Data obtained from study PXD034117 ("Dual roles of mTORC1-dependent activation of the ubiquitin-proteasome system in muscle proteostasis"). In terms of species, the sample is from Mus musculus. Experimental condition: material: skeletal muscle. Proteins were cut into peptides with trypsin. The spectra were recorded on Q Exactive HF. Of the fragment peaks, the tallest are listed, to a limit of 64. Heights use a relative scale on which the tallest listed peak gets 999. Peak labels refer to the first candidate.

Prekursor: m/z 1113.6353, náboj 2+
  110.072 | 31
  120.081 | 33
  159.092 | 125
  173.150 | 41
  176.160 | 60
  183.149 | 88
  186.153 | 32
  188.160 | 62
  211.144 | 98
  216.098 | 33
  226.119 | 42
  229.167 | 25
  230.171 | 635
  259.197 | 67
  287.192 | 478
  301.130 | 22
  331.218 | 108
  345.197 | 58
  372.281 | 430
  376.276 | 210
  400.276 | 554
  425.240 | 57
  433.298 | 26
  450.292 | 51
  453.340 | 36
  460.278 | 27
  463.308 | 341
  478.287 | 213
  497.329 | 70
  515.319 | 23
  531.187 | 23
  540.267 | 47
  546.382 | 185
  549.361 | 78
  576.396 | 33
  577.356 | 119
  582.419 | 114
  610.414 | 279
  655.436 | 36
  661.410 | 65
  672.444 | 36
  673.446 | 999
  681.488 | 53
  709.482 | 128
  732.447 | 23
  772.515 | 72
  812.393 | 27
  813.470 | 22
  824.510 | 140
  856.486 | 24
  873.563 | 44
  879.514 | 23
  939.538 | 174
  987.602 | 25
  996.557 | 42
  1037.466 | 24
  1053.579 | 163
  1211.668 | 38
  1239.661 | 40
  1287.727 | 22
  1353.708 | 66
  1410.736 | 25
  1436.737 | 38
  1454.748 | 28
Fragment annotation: {"376.276": "y_1", "463.308": "y_2", "576.396": "y_3", "673.446": "y_4", "772.515": "y_5", "873.563": "y_6", "987.602": "y_7", "1287.727": "y_10", "287.192": "b_1", "400.276": "b_2", "497.329": "b_3", "610.414": "b_4", "709.482": "b_5", "824.510": "b_6", "939.538": "b_7", "996.557": "b_8", "1053.579": "b_9", "1239.661": "b_10", "1353.708": "b_11", "1454.748": "b_12", "655.436": "y_4-H2O", "1436.737": "b_12-H2O", "259.197": "a_1", "372.281": "a_2", "582.419": "a_4", "681.488": "a_5", "1211.668": "a_10", "183.149": "int(LP-CO)", "211.144": "int(LP)", "216.098": "int(NT)", "301.130": "int(WN)", "425.240": "int(PLVD)", "540.267": "int(PLVDD)", "159.092": "W immonium", "230.171": "whole tag"}
Proposed peptide: (tmt)-GLPLVDDGGWNTVPISK(tmt) (prob. 99%)
Elemental formula: C96[13C]8H166N22[15N]2O29; Theoretical neutral mass: 2225.2462 Da; Explained intensity: 79%; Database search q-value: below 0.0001; Observed mass: 2225.256 Da